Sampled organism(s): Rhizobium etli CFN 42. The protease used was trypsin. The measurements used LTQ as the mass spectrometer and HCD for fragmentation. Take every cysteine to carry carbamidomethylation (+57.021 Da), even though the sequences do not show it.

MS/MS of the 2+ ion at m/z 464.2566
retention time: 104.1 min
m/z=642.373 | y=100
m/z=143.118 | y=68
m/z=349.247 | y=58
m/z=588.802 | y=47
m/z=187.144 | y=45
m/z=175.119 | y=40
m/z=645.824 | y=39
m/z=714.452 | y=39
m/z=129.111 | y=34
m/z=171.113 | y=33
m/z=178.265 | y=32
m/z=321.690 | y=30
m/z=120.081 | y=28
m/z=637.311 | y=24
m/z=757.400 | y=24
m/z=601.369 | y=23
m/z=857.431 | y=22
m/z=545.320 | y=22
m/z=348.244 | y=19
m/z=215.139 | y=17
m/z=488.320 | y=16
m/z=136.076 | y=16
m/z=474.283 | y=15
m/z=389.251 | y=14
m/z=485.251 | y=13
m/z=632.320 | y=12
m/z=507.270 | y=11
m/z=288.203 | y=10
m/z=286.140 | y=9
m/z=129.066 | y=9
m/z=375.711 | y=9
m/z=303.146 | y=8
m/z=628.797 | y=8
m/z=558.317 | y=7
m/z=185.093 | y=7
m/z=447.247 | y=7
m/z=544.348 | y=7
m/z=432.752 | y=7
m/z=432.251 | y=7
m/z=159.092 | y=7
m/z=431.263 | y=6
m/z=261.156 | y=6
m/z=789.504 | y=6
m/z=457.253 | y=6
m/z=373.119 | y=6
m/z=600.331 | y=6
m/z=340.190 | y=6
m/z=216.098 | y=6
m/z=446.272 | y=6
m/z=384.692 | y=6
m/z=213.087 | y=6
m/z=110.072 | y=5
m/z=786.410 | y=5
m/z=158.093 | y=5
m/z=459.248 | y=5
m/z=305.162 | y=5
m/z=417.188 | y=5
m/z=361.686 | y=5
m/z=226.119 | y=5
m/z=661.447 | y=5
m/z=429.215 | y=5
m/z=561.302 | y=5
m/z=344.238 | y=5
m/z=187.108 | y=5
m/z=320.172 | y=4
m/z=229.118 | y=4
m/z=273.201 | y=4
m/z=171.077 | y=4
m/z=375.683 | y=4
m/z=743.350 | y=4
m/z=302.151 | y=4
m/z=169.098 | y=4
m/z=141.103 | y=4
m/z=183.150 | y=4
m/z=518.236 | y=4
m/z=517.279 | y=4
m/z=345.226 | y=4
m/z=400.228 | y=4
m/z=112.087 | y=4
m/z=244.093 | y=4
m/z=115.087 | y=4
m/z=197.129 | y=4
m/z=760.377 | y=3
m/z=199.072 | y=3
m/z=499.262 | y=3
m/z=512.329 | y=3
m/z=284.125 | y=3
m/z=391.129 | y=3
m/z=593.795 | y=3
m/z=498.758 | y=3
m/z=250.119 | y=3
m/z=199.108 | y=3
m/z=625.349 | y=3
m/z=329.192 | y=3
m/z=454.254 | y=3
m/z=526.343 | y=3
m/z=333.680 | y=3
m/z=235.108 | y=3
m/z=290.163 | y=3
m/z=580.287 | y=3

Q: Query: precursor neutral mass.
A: Using (m/z − 1.00728) × 2, the mass is 926.499 Da.

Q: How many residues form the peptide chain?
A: 8 residues in total.

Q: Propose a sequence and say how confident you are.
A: {"GLDPAWIR": "99%"}

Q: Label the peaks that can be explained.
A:
112.09	R-NH3 immonium
143.12	a2
158.09	y1-NH3
159.09	W immonium
171.11	b2
175.12	y1
284.13	int(DPA)
286.14	b3
288.20	y2
321.69	y5++
457.25	y3-NH3
474.28	y3
545.32	y4
625.35	y5-NH3
642.37	y5
757.40	y6

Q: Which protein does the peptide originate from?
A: Pyruvate carboxylase (pyc, Q2K340), residues 801 to 808.

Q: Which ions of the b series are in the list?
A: b2 and b3.

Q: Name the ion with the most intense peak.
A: Identity of m/z 642.373: y5 - the last 5 residues (PAWIR), charge 1+.

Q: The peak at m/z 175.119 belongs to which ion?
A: m/z 175.119 corresponds to y1, i.e. the last residue (R), charge 1+.